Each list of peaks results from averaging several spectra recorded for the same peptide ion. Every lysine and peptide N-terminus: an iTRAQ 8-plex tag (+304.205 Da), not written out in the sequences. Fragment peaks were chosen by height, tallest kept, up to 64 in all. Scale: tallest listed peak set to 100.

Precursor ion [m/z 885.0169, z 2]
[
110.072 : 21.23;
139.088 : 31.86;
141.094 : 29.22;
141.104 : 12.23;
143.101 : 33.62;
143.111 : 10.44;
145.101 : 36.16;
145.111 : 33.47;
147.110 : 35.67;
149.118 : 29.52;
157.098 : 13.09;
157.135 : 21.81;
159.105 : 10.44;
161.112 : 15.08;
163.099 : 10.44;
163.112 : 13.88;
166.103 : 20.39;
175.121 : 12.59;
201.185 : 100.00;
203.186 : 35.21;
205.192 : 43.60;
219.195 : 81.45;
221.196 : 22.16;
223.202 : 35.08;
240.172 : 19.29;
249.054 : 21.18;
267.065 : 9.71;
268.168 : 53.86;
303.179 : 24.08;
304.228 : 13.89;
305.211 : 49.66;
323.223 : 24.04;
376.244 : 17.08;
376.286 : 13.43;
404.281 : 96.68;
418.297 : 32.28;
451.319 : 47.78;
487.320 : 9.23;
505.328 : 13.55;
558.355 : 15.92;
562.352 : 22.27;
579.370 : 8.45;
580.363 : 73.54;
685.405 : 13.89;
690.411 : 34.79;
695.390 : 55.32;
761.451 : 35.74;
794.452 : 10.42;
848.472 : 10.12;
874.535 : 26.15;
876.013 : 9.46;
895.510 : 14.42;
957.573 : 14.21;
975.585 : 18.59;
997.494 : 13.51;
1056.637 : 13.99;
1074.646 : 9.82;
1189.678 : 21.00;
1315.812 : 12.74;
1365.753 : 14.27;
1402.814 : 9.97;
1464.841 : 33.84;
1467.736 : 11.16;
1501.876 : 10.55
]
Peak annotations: 404.281 -> b_1 | 580.363 -> y_2 | 695.390 -> y_3 | 305.211 -> whole tag | 451.319 -> y_1 | 761.451 -> b_5 | 690.411 -> b_4 | 874.535 -> b_6 | 562.352 -> b_3 | 1189.678 -> b_9 | 975.585 -> b_7 | 895.510 -> y_5 | 1365.753 -> y_10 | 957.573 -> b_7-H2O | 1056.637 -> b_8-H2O | 505.328 -> b_2 | 376.286 -> a_1 | 794.452 -> y_4 | 1074.646 -> b_8 | 876.013 -> precursor-H2O(2+) | 487.320 -> b_2-H2O
Best candidate: VTGQALTVN(+0.98)EK [firm]
Intensity explained: 36%; Protein match: Succinate dehydrogenase flavoprotein subunit (sdhA, P0AC41); Organism: Escherichia coli; Order not shown by the fragments: none

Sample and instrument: The sample analysed here came from Escherichia coli. Acquired with HCD fragmentation.